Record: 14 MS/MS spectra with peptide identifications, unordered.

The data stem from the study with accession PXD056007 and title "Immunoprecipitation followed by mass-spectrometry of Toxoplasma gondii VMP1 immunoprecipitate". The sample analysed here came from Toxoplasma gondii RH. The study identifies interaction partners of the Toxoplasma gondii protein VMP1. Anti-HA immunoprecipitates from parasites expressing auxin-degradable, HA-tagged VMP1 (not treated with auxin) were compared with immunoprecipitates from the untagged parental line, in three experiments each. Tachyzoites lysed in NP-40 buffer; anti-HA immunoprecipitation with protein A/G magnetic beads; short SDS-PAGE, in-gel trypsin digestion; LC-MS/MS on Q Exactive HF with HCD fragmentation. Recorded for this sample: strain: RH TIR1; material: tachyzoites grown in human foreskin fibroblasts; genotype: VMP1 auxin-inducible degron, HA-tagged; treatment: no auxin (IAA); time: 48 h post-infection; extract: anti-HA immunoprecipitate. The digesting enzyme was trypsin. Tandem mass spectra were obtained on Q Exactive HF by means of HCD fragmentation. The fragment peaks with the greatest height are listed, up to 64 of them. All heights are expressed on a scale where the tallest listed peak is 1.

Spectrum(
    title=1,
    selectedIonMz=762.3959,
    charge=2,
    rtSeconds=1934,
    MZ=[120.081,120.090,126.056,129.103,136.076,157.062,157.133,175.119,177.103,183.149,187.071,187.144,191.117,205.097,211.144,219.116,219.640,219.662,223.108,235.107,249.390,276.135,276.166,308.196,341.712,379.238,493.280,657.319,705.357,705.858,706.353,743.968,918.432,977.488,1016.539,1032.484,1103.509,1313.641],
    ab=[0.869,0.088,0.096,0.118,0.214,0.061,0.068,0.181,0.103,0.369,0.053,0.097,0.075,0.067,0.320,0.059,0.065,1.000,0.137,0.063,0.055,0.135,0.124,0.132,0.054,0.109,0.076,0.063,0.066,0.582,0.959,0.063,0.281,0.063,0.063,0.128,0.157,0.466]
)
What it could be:
#1 LPPLANPDGPFETR [99%]
Modified residues: none; Bond coverage: 9 of 13; Protein: Uncharacterized protein (BN1205_033810, A0A125YIU6); Protein positions: 238-251; Measured neutral mass: 1522.777 Da; Order not fixed by the main ion series: P7-D8, G9-E12
Annotation:
120.081 → imm. F
175.119 → y1+
183.149 → a2+
211.144 → b2+
276.166 → y2+
308.196 → b3+
493.280 → int. PPLAN
657.319 → y12++
705.858 → y13++
706.353 → y6+
918.432 → y8+
1032.484 → y9+
1103.509 → y10+
1313.641 → y12+

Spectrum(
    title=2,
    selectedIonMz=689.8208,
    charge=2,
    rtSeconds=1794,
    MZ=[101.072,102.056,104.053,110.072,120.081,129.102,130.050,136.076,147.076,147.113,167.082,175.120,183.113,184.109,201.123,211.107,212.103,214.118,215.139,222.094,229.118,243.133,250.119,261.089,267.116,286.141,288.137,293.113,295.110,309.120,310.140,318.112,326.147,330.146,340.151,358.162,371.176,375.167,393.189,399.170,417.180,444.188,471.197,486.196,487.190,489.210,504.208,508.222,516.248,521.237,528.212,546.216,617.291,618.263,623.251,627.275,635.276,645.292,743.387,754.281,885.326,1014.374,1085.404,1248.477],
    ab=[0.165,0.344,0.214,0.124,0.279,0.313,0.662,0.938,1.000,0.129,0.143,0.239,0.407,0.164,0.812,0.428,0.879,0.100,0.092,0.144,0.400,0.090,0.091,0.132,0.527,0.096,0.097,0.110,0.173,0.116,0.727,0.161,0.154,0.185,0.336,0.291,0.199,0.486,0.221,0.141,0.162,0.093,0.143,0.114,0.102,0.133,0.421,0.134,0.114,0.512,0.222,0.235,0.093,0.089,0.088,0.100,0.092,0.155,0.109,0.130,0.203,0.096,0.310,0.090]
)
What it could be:
#1 EVEMGVVNPNYQ [99%]
Modified residues: none; Bond coverage: 9 of 11; Protein: Multi-pass transmembrane protein (BN1205_070580, B9PQM0); Protein positions: 378-389; Measured neutral mass: 1377.627 Da; Order not fixed by the main ion series: E1-V2, P9-N10
Annotation:
101.072 → imm. Q
102.056 → a1+
104.053 → imm. M
130.050 → y1-NH3+
136.076 → imm. Y
147.076 → y1+
184.109 → int. NP-CO
201.123 → a2+
211.107 → b2-H2O+
212.103 → int. NP
214.118 → int. VN
229.118 → b2+
261.089 → int. EM
288.137 → int. MGV
293.113 → y2-NH3+
310.140 → y2+
318.112 → int. EMG
326.147 → int. NPN
340.151 → b3-H2O+
358.162 → b3+
375.167 → int. PNY
417.180 → int. VEMG
471.197 → b4-H2O+
489.210 → b4+
504.208 → y4-NH3+
521.237 → y4+
528.212 → b5-H2O+
546.216 → b5+
618.263 → y5-NH3+
627.275 → b6-H2O+
635.276 → y5+
645.292 → b6+

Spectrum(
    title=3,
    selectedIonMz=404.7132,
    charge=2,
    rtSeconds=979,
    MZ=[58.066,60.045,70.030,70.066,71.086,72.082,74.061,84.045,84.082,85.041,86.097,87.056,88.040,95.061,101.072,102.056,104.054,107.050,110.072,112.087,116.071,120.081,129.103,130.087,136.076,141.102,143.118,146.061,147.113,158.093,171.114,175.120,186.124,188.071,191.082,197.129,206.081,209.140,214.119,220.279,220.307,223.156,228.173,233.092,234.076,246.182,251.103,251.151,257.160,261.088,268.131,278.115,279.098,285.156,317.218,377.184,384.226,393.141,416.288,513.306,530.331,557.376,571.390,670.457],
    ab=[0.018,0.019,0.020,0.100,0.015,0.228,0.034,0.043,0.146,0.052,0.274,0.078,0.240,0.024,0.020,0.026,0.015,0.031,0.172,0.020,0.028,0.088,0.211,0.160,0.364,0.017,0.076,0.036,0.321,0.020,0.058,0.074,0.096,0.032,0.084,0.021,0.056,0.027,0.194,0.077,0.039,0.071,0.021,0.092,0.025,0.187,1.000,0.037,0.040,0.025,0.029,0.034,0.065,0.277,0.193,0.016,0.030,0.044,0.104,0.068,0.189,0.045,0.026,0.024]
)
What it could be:
#1 DYNVAVK [99%]
Modified residues: none; Bond coverage: 5 of 6; Protein: Uncharacterized protein (BN1205_060055, V4ZAT8); Protein positions: 89-95; Measured neutral mass: 807.412 Da; Order not fixed by the main ion series: D1-Y2
Annotation:
72.082 → imm. V
84.082 → imm. K-NH3
87.056 → imm. N
88.040 → a1+
129.103 → y1-H2O+
130.087 → y1-NH3+
136.076 → imm. Y
143.118 → int. VA-CO
147.113 → y1+
171.114 → int. VA
186.124 → int. NV-CO
214.119 → int. NV
228.173 → y2-H2O+
246.182 → y2+
251.103 → a2+
261.088 → b2-H2O+
278.115 → int. YN
279.098 → b2+
285.156 → int. NVA
317.218 → y3+
377.184 → int. YNV
384.226 → int. NVAV
393.141 → b3+
416.288 → y4+
513.306 → y5-NH3+
530.331 → y5+

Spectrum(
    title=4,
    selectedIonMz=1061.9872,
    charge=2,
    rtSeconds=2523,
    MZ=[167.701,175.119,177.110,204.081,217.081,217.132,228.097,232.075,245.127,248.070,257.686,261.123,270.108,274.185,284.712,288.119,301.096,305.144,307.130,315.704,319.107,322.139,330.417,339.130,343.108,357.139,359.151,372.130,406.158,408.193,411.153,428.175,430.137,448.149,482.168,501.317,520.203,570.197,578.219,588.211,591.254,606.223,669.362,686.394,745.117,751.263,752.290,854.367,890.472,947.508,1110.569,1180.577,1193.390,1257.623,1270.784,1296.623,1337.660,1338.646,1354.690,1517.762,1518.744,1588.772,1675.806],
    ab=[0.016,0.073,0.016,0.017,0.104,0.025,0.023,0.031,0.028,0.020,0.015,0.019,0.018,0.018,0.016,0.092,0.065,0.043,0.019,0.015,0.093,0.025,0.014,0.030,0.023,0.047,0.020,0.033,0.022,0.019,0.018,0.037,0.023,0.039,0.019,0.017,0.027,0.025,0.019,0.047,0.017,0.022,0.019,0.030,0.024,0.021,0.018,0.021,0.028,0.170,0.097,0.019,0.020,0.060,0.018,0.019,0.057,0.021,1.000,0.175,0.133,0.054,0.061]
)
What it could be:
#1 SEAC(cam)SAYPFYGGFNANLVR [99%]
Modified residues: carbamidomethylation on C4; Bond coverage: 14 of 18; Protein: Putative transmembrane protein (BN1205_051880, B9QH52); Protein positions: 137-155; Measured neutral mass: 2121.960 Da; Order not fixed by the main ion series: S1-E2, G12-F13, N14-A15, N16-L17
Annotation:
175.119 → y1+
204.081 → int. AC(cam)-CO
217.081 → b2+
217.132 → int. PF-CO
232.075 → int. AC(cam)
245.127 → int. PF
248.070 → int. C(cam)S
261.123 → int. YP
270.108 → b3-H2O+
274.185 → y2+
288.119 → b3+
301.096 → int. AC(cam)S-H2O
319.107 → int. AC(cam)S
322.139 → int. SAY
408.193 → int. YPF
430.137 → b4-H2O+
448.149 → b4+
482.168 → int. C(cam)SAY
501.317 → y4+
578.219 → a6+
588.211 → b6-H2O+
606.223 → b6+
669.362 → y6-NH3+
686.394 → y6+
751.263 → b7-H2O+
890.472 → y8+
947.508 → y9+
1110.569 → y10+
1257.623 → y11+
1337.660 → y12-NH3+
1354.690 → y12+
1517.762 → y13+
1588.772 → y14+
1675.806 → y15+

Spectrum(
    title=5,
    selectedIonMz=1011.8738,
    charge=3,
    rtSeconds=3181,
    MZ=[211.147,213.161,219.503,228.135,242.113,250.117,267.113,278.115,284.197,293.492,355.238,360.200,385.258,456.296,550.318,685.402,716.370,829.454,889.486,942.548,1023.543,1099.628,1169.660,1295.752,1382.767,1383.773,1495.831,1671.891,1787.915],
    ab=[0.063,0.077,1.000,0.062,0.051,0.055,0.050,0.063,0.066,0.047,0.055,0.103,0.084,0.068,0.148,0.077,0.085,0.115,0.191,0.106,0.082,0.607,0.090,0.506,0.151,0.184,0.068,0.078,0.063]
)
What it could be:
#1 LVASTAPASSFSGASGFLSPVPLGFSAAAPLR [90%]
Modified residues: none; Bond coverage: 8 of 31; Protein: 3-oxoacyl-[acyl-carrier-protein] reductase (BN1205_006670, B6KU18); Protein positions: 38-69; Measured neutral mass: 3032.600 Da; Order not fixed by the main ion series: L1-V2, S4-S19, P20-V21, P22-L23, G24-F25, S26-A28, P30-R32
Annotation:
211.147 → int. PL
213.161 → b2+
284.197 → b3+
385.258 → y3+
456.296 → y4+
550.318 → y11++
685.402 → y7+
889.486 → y9+
1099.628 → y11+
1295.752 → y13+

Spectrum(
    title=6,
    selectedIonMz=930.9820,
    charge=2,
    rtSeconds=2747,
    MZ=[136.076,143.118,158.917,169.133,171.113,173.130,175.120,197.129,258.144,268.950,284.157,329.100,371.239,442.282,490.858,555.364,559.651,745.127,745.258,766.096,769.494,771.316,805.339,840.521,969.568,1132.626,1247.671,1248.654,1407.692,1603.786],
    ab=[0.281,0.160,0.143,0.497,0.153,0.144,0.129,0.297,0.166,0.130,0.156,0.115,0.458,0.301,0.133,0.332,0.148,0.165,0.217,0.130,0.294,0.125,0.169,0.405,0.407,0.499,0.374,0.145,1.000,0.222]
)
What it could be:
#1 GLSPVC(cam)DYEATILAPVR [99%]
Modified residues: carbamidomethylation on C6; Bond coverage: 12 of 16; Measured neutral mass: 1859.949 Da; Order not fixed by the main ion series: G1-L2, P4-V5, T11-I12, P15-V16
Annotation:
136.076 → imm. Y
143.118 → a2+
169.133 → int. PV-CO
171.113 → b2+
175.120 → y1+
197.129 → int. PV
258.144 → b3+
284.157 → int. SPV
371.239 → y3+
442.282 → y4+
555.364 → y5+
769.494 → y7+
840.521 → y8+
969.568 → y9+
1132.626 → y10+
1247.671 → y11+
1407.692 → y12+
1603.786 → y14+

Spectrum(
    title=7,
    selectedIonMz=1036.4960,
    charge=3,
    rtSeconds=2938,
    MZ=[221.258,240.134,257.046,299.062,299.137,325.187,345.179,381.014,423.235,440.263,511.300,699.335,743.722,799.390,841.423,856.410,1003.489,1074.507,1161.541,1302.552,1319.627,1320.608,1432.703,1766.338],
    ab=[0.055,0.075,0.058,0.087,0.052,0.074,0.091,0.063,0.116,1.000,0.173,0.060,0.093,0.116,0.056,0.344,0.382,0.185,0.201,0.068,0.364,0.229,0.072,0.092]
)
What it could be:
#1 GSLSPNLQTC(cam)FDLGGQLGTSAFGC(cam)QAPPAR [90%]
Modified residues: carbamidomethylation on C10 and carbamidomethylation on C24; Bond coverage: 11 of 29; Protein: Dipeptidyl peptidase 1 (BN1205_055330, B9QIL3); Protein positions: 468-497; Measured neutral mass: 3106.466 Da; Order not fixed by the main ion series: G1-S4, P5-D12, L13-Q16, G18-T19, C24-Q25, P27-R30
Annotation:
240.134 → b3-H2O+
299.137 → int. SPN
325.187 → int. PNL
345.179 → b4+
423.235 → y4-NH3+
440.263 → y4+
511.300 → y5+
799.390 → y7+
856.410 → y8+
1003.489 → y9+
1074.507 → y10+
1161.541 → y11+
1319.627 → y13+
1320.608 → b12+
1432.703 → y14+

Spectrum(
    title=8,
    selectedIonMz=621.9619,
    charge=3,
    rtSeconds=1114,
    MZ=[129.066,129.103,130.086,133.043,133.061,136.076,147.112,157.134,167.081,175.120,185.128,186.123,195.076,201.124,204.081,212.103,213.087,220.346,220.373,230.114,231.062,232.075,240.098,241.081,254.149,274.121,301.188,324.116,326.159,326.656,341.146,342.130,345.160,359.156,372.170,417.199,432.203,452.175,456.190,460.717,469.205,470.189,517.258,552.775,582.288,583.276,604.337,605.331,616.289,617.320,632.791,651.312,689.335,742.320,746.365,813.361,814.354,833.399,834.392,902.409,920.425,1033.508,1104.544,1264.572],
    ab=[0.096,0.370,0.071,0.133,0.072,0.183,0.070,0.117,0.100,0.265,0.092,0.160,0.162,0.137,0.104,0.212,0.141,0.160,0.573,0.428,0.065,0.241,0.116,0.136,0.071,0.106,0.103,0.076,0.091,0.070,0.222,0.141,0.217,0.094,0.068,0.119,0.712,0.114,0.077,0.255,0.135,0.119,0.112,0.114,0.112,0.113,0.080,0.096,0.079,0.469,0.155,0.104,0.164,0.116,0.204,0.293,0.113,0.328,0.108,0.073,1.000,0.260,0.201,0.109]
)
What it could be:
#1 QETQLC(cam)AISSEGKPC(cam)R [99%]
Modified residues: carbamidomethylation on C6 and carbamidomethylation on C15; Bond coverage: 11 of 15; Measured neutral mass: 1862.864 Da; Order not fixed by the main ion series: Q1-T3, G12-K13, P14-C15
Annotation:
133.043 → imm. C(cam)
157.134 → int. AI-CO
175.120 → y1+
185.128 → int. AI
186.123 → int. GK
201.124 → int. IS
204.081 → int. C(cam)A-CO
230.114 → a2+
232.075 → int. C(cam)A
240.098 → b2-H2O+
241.081 → b2-NH3+
274.121 → int. LC(cam)
341.146 → b3-H2O+
342.130 → b3-NH3+
345.160 → int. LC(cam)A
359.156 → b3+
417.199 → y7++
432.203 → y3+
460.717 → y8++
469.205 → b4-H2O+
470.189 → b4-NH3+
517.258 → y9++
552.775 → y10++
582.288 → b5-H2O+
583.276 → b5-NH3+
616.289 → prec-NH3+++
617.320 → y5+
632.791 → y11++
689.335 → y12++
742.320 → b6-H2O+
746.365 → y6+
813.361 → b7-H2O+
833.399 → y7+
902.409 → y8-H2O+
920.425 → y8+
1033.508 → y9+
1104.544 → y10+
1264.572 → y11+

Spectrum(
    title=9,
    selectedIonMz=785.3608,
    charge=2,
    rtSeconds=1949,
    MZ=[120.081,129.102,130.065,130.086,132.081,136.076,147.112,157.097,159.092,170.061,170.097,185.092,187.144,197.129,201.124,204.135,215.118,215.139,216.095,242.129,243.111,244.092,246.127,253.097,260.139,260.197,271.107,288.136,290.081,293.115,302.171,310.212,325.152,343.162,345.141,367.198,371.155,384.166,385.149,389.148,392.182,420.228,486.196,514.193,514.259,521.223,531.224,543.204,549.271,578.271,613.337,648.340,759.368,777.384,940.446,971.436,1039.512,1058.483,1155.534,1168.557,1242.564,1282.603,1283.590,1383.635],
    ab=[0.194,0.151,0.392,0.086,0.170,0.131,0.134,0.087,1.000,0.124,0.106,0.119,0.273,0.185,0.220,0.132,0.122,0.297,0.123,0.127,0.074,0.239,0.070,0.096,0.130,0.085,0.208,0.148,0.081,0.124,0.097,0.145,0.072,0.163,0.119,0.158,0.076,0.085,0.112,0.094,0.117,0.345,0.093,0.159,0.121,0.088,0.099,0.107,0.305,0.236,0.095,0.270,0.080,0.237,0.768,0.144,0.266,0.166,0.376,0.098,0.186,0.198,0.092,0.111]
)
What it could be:
#1 WTNEVYEVEC(cam)IK [90%]
Modified residues: carbamidomethylation on C10; Bond coverage: 11 of 11; Protein: Alveolin domain containing intermediate filament IMC1 (BN1205_024030, A0A0F7V263); Protein positions: 380-391; Measured neutral mass: 1568.707 Da; Order not fixed by the main ion series: none
Annotation:
129.102 → y1-H2O+
130.086 → y1-NH3+
136.076 → imm. Y
147.112 → y1+
159.092 → imm. W
244.092 → int. NE
260.139 → a2+
260.197 → y2+
288.136 → b2+
290.081 → int. EC(cam)
293.115 → int. YE
325.152 → int. NEV-H2O
343.162 → int. NEV
345.141 → int. TNE
384.166 → b3-H2O+
385.149 → b3-NH3+
389.148 → int. VEC(cam)
392.182 → int. EVY
420.228 → y3+
514.193 → b4-NH3+
521.223 → int. EVYE
531.224 → b4+
549.271 → y4+
648.340 → y5+
759.368 → y6-H2O+
777.384 → y6+
940.446 → y7+
1039.512 → y8+
1168.557 → y9+
1282.603 → y10+
1383.635 → y11+

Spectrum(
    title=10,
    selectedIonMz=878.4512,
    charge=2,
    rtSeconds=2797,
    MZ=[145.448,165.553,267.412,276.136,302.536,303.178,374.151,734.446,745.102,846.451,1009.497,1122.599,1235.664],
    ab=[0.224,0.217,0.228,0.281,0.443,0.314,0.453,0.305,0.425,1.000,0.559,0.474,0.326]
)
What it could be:
#1 NMQFLLYPGFLEQR [90%]
Modified residues: none; Bond coverage: 6 of 13; Protein: Uncharacterized protein (TGRH88_048550, A0A7J6JWH0); Protein positions: 558-571; Measured neutral mass: 1754.888 Da; Order not fixed by the main ion series: N1-Q3, P8-E12, Q13-R14
Annotation:
276.136 → int. QF
303.178 → y2+
374.151 → b3+
846.451 → y7+
1009.497 → y8+
1122.599 → y9+
1235.664 → y10+

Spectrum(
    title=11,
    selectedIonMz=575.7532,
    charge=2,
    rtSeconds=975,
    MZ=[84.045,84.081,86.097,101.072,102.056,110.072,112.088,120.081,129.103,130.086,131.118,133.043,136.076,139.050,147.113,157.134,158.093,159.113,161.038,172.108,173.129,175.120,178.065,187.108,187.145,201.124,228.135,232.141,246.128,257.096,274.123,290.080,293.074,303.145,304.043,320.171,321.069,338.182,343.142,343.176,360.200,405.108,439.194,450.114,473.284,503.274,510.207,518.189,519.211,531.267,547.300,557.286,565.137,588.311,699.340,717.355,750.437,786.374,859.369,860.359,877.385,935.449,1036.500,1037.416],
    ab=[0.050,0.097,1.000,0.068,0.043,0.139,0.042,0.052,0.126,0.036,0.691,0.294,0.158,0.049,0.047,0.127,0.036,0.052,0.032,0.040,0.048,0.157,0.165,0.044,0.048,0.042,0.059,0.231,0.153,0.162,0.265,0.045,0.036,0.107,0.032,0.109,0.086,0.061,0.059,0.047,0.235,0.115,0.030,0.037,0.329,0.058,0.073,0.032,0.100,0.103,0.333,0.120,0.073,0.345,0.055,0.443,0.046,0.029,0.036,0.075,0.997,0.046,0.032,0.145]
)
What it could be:
#1 LC(cam)C(cam)EDIQGR [99%]
Modified residues: carbamidomethylation on C2 and carbamidomethylation on C3; Bond coverage: 8 of 8; Protein: Small ribosomal subunit protein eS1 (BN1205_022930, B9PGG2); Protein positions: 86-94; Measured neutral mass: 1149.492 Da; Order not fixed by the main ion series: none
Annotation:
84.045 → imm. E-H2O
86.097 → imm. L/I
101.072 → imm. Q
102.056 → imm. E
112.088 → imm. R-NH3
133.043 → imm. C(cam)
158.093 → y1-NH3+
175.120 → y1+
232.141 → y2+
246.128 → a2+
274.123 → b2+
290.080 → int. C(cam)E
293.074 → int. C(cam)C(cam)-CO
321.069 → int. C(cam)C(cam)
343.176 → y3-NH3+
360.200 → y3+
405.108 → int. C(cam)ED
439.194 → y7++
450.114 → int. C(cam)C(cam)E
473.284 → y4+
510.207 → y8-H2O++
518.189 → int. C(cam)EDI
519.211 → y8++
565.137 → int. C(cam)C(cam)ED
588.311 → y5+
699.340 → y6-H2O+
717.355 → y6+
859.369 → y7-H2O+
860.359 → y7-NH3+
877.385 → y7+
1037.416 → y8+

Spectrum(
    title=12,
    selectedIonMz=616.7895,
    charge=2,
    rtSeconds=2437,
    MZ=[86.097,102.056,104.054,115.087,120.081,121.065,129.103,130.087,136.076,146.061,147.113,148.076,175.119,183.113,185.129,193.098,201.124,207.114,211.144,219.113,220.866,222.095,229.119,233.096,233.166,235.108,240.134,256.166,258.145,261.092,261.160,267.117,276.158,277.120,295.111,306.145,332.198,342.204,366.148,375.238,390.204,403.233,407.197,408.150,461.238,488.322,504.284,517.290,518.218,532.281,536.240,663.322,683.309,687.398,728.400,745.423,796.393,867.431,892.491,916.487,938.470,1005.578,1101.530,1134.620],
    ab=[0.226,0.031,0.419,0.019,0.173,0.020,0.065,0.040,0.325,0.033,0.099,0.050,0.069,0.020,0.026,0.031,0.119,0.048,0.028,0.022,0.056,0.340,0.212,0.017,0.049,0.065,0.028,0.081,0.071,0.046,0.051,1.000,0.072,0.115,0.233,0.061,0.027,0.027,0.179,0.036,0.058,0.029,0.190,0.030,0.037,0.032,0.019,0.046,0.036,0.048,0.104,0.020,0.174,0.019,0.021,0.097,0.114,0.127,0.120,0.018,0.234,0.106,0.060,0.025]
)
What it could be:
#1 MYAALFEMEK [99%]
Modified residues: none; Bond coverage: 9 of 9; Measured neutral mass: 1231.564 Da; Order not fixed by the main ion series: none
Annotation:
86.097 → imm. L/I
102.056 → imm. E
104.054 → imm. M
120.081 → imm. F
129.103 → y1-H2O+
130.087 → y1-NH3+
136.076 → imm. Y
147.113 → y1+
185.129 → int. AL
207.114 → int. YA-CO
233.096 → int. EM-CO
233.166 → int. LF-CO
235.108 → int. YA
256.166 → int. AAL
258.145 → y2-H2O+
261.092 → int. EM
261.160 → int. LF
267.117 → a2+
276.158 → y2+
277.120 → int. FE
295.111 → b2+
306.145 → int. YAA
332.198 → int. ALF
366.148 → b3+
390.204 → int. LFE
403.233 → int. AALF
407.197 → y3+
461.238 → int. ALFE
536.240 → y4+
683.309 → y5+
796.393 → y6+
867.431 → y7+
938.470 → y8+
1101.530 → y9+

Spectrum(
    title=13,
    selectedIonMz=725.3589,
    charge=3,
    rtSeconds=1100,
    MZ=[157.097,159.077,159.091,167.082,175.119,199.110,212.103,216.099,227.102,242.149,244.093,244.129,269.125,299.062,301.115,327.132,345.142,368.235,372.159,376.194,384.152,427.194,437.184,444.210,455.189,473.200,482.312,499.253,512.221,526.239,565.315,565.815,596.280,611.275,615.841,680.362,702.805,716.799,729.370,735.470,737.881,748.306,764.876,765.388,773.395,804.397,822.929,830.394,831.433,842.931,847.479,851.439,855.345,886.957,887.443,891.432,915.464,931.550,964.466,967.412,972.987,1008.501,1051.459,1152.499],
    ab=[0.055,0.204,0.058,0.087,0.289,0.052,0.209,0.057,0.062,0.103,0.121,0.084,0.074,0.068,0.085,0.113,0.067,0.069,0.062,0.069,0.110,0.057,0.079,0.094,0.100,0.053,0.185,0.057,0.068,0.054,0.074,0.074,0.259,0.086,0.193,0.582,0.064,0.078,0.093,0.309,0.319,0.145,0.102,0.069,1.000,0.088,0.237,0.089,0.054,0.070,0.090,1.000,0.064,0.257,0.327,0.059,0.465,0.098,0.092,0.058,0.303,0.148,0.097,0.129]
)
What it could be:
#1 GTADGAGVADETHQEPRPPLR [99%]
Modified residues: none; Bond coverage: 14 of 20; Measured neutral mass: 2173.055 Da; Order not fixed by the main ion series: G1-T2, H13-E15, P16-R17, P18-L20
Annotation:
157.097 → int. GV
159.077 → b2+
175.119 → y1+
199.110 → int. EP-CO
212.103 → b3-H2O+
227.102 → int. EP
244.093 → int. ADG
301.115 → int. DGAG
327.132 → b4-H2O+
345.142 → b4+
368.235 → y6++
384.152 → b5-H2O+
455.189 → b6-H2O+
473.200 → b6+
482.312 → y4+
565.315 → y9++
565.815 → y9++ iso1
611.275 → b8-H2O+
615.841 → y10++
680.362 → y11++
729.370 → y12-NH3++
735.470 → y6+
737.881 → y12++
764.876 → y13-NH3++
773.395 → y13++
822.929 → y14++
842.931 → y15-NH3++
847.479 → y7-NH3+
851.439 → y15++
886.957 → y16++
915.464 → y17++
964.466 → y18-NH3++
972.987 → y18++
1008.501 → y19++

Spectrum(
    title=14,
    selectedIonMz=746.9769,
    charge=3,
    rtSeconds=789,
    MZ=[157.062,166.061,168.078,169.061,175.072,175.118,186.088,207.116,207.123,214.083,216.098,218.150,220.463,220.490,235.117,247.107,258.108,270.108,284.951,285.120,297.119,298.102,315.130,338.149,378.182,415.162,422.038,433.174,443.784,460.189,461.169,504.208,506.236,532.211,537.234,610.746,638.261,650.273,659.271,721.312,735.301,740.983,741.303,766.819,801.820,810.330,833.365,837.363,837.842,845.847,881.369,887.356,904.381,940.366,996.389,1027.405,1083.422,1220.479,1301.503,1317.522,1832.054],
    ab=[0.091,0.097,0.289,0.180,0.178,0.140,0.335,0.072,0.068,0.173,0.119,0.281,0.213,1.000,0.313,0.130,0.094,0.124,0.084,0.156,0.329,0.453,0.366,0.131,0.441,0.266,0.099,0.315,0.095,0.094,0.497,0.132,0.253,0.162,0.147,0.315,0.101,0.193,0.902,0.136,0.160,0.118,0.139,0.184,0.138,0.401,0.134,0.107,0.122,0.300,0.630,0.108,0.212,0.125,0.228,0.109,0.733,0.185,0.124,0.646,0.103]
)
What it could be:
#1 QGEYAASGSAPHSDC(cam)TNGAC(cam)AK [99%]
Modified residues: carbamidomethylation on C15 and carbamidomethylation on C20; Bond coverage: 13 of 21; Measured neutral mass: 2237.909 Da; Order not fixed by the main ion series: Q1-G2, Y4-A5, A6-S7, G8-A10, C15-T16, G18-A19, A21-K22
Annotation:
168.078 → b2-H2O+
169.061 → b2-NH3+
186.088 → b2+
216.098 → int. TN
218.150 → y2+
297.119 → b3-H2O+
298.102 → b3-NH3+
315.130 → b3+
378.182 → y3+
460.189 → b4-H2O+
461.169 → b4-NH3+
506.236 → y5+
532.211 → b5-NH3+
610.746 → y11++
650.273 → y12-H2O++
659.271 → y12++
740.983 → prec-H2O+++
741.303 → prec-NH3+++
766.819 → y15++
801.820 → b16-NH3++
810.330 → b16++
845.847 → y17++
881.369 → y8+
887.356 → b18-NH3++
904.381 → b10-H2O+
996.389 → y9+
1027.405 → y20++
1083.422 → y10+
1220.479 → y11+
1317.522 → y12+